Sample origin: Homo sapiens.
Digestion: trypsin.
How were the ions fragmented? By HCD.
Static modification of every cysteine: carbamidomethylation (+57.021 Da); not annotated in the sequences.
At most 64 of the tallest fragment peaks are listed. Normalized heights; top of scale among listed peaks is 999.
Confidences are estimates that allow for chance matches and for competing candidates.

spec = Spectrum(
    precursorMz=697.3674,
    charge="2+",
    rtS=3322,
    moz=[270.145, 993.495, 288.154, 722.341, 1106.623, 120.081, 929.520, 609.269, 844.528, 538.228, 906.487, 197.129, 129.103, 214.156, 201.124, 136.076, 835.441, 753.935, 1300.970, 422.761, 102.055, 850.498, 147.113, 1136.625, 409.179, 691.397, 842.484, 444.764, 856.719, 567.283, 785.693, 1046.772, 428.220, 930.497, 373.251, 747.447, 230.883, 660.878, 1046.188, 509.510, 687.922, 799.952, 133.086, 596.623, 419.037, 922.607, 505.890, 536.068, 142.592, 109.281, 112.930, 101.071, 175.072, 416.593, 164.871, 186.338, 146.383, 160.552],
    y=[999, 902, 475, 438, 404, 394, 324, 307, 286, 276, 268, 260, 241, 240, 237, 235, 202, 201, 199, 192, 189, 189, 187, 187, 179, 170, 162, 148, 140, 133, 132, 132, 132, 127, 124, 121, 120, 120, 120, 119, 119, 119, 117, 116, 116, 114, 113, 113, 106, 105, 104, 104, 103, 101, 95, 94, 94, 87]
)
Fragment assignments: {"102.06": "immonium E", "129.10": "y1-H2O", "147.11": "y1", "175.07": "b2", "270.15": "b3-H2O", "288.15": "b3", "409.18": "y3", "722.34": "y6", "993.50": "y9"}
Candidate: SSLLSALLAEM(+15.99)DK
Estimated probability: 0.99
Competing matches: none
PTMs: oxidation on M11
Molecular formula: C59H104N14O22S
Calculated mass: 1392.7170 Da
Share of listed intensity explained: 31%
Bond coverage: 6 of 12
Species: Homo sapiens
Order not fixed by the main ion series: S5-L7, L8-E10, M11-D12